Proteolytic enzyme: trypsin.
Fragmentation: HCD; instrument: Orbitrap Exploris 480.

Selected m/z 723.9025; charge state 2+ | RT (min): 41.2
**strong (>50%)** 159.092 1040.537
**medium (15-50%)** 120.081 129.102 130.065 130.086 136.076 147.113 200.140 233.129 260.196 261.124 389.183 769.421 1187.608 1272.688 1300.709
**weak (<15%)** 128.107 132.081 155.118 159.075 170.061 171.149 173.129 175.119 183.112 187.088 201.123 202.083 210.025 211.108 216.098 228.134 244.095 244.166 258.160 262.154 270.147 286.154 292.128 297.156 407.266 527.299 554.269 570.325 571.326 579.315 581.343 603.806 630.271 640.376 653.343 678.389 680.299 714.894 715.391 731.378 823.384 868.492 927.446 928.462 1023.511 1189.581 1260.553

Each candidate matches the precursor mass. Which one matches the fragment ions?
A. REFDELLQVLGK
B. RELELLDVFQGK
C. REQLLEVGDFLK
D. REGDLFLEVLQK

Option C, REQLLEVGDFLK.

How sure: 99%
Annotated peaks: 1040.537 b9, 120.081 Imm-F, 147.113 y1, 1187.608 b10, 769.421 b6, 129.102 y1-H2O, 130.086 y1-NH3, 260.196 y2, 1300.709 b11, 1272.688 y11-H2O, 407.266 y3, 715.391 precursor-NH3++, 258.160 a2, 640.376 b5, 868.492 b7, 286.154 b2, 1023.511 b9-NH3, 579.315 y5, 678.389 y6, 714.894 precursor-H2O++, 527.299 b4